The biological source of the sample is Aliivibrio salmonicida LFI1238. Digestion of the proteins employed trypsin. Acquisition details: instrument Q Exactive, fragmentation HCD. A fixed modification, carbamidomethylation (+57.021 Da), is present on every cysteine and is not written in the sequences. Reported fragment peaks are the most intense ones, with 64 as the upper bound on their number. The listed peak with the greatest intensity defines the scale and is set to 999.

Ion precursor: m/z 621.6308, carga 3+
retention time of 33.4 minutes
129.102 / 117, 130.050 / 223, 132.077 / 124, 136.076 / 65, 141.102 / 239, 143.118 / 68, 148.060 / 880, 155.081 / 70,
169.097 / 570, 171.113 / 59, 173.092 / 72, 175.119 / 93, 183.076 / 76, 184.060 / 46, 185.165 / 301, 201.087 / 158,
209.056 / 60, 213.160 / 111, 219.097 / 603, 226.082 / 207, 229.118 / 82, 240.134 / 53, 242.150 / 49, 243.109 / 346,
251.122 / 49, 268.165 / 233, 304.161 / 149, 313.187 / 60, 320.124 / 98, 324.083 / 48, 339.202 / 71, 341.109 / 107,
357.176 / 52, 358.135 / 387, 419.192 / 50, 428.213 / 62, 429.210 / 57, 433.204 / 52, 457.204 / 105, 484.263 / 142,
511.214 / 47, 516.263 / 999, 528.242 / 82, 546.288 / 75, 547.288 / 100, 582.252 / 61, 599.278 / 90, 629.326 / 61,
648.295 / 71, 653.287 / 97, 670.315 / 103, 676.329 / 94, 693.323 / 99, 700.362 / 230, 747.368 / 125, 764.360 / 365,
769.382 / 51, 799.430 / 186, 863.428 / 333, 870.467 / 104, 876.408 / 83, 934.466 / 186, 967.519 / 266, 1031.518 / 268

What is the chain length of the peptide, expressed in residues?
Peptide length = 18 residues.

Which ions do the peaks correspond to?
148.060: y1, 219.097: y2, 358.135: b3, 243.109: b2, 130.050: y1-H2O, 226.082: b2-NH3, 201.087: y2-H2O, 341.109: b3-NH3, 457.204: b4, 670.315: b7, 320.124: DGF internal, 653.287: b7-NH3, 599.278: b6, 876.408: y8-H2O, 528.242: b5, 582.252: b6-NH3, 313.187: VAAA internal, 429.210: a4, 357.176: DVAA internal, 769.382: b8, 419.192: DGFV internal, 242.150: VAA internal, 511.214: b5-NH3

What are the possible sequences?
1) NQDVAAAVAEKDGFVEAE (0.99)
Another precursor seems to contribute: VLPAVAM(ox)LEER, 2+, precursor 622.34. Ions: 175.119: y1, 213.160: b2, 304.161: y2, 433.204: y3, 546.288: y4, 693.323: y5, 764.360: y6, 863.428: y7, 934.466: y8, 1031.518: y9